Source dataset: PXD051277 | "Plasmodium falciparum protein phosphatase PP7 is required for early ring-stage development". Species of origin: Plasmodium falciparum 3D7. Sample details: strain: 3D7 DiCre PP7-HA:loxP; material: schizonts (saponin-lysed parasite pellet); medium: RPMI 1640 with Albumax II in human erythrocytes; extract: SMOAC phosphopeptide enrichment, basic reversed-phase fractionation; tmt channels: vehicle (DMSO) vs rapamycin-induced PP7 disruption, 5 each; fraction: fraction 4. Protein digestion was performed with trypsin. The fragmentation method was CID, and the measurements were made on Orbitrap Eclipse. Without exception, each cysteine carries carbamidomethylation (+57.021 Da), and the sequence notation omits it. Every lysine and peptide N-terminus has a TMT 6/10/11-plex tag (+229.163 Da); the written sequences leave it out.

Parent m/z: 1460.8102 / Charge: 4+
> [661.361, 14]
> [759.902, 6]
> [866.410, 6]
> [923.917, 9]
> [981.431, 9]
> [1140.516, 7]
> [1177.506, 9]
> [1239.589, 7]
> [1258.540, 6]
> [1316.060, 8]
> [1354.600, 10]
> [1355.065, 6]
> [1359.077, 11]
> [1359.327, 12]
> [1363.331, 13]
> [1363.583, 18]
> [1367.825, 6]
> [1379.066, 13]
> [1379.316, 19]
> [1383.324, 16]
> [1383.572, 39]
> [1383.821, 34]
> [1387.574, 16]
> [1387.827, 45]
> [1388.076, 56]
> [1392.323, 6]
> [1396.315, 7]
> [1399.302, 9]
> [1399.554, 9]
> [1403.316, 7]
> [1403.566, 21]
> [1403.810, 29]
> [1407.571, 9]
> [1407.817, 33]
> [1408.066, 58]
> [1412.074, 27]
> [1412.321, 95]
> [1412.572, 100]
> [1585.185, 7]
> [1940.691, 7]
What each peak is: y7 (1140.516) | y8 +V (1239.589) | y9 +D (1354.600) | b7(2+) (661.361) | b10(2+) +NT[Phospho]D (866.410) | b11(2+) +D (923.917) | b12(2+) +D (981.431) | b16(2+) (1258.540) | b9-98(2+) (759.902) | b18-18(2+) (1363.583)
Interpretation: NDNIKYDNT[Phospho]DDDNYNYNNINNT[Phospho]S[Phospho]NDES[Phospho]EHM[Oxidation]DDVCNMNNMK
Chance of being right: 30%
Other possibilities: NDNIKYDNT[Phospho]DDDNYNY[Phospho]NNINNTS[Phospho]NDES[Phospho]EHM[Oxidation]DDVCNMNNMK (10%); NDNIKYDNT[Phospho]DDDNY[Phospho]NYNNINNTS[Phospho]NDES[Phospho]EHM[Oxidation]DDVCNMNNMK (5%); something else (55%)
The peaks do not settle the modification site.
Neutral mass: 5839.212 Da